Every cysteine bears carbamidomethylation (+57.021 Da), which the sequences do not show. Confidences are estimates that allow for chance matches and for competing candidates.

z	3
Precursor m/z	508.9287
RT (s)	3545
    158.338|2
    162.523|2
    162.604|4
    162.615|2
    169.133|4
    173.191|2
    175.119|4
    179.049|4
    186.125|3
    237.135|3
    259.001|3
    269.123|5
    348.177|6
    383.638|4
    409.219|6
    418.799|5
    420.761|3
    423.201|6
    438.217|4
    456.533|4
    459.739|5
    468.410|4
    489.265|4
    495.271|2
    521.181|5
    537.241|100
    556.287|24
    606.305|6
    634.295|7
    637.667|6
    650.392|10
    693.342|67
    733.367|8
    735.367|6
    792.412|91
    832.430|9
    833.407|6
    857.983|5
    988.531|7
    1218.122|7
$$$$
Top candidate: HGEVNPVVHFFRS
Est. probability: 99%
PTMs: none; Molecular formula: C70H101N21O18; Mass error: +0.6 ppm; Share of listed intensity explained: 73%; Cleavages seen: 7 of 12; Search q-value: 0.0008; Protein: Myelin basic protein (LOC113062336, A0A6P6LTU6); Protein positions: 50-62; Neutral mass: 1523.764 Da; Cleavage: one end was not made by the enzyme
Assigned peaks: 409.219 y3 +FRS, 556.287 y4 +F, 693.342 y5 +H, 792.412 y6 +V, 988.531 y8 +PV, 423.201 b4, 537.241 b5 +N, 269.123 b5^2, 634.295 b6 +P, 733.367 b7 +V, 832.430 b8 +V, 237.135 internal VH

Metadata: The sample was obtained from Carassius carassius. Sample conditions: material: brain; extract: phosphopeptides (TiO2 enrichment). The proteins were cleaved with trypsin. The instrument used was Q Exactive.